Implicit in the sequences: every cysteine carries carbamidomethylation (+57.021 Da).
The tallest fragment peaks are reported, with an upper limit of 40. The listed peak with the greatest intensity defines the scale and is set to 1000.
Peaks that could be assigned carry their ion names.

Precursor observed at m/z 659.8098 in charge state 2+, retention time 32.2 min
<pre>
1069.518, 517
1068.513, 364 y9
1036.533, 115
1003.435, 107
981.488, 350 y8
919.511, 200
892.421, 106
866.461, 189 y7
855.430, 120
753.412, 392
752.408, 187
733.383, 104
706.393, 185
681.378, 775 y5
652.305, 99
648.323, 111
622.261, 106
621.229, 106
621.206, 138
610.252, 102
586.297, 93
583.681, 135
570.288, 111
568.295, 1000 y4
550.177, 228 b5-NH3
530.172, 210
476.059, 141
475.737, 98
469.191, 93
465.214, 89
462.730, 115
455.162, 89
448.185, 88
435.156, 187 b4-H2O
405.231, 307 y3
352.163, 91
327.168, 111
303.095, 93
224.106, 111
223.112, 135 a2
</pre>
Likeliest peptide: SYSDNALYMVR
Conf.: very strong, 99%
Mods: none
Formula: C57H87N15O19S
Calculated mass: 1317.6023 Da
Mass error: +2.1 ppm
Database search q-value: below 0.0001
Protein: Acetyltransferase, GNAT family (BruAb1_1669, Q57BJ6)
Residues: 157-167
Observed mass: 1317.605 Da
Residues whose order the peaks leave open: S1-Y2, N5-A6, M9-R11

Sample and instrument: Species sampled: Brucella abortus. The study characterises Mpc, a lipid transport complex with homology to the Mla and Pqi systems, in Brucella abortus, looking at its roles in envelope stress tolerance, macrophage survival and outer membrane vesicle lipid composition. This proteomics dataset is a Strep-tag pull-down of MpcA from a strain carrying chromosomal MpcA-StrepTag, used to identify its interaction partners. Sample conditions: material: cell lysate; extract: Strep-tag affinity pull-down of MpcA (MagStrep XT beads). enzyme=trypsin. Instrument for these spectra: timsTOF Pro.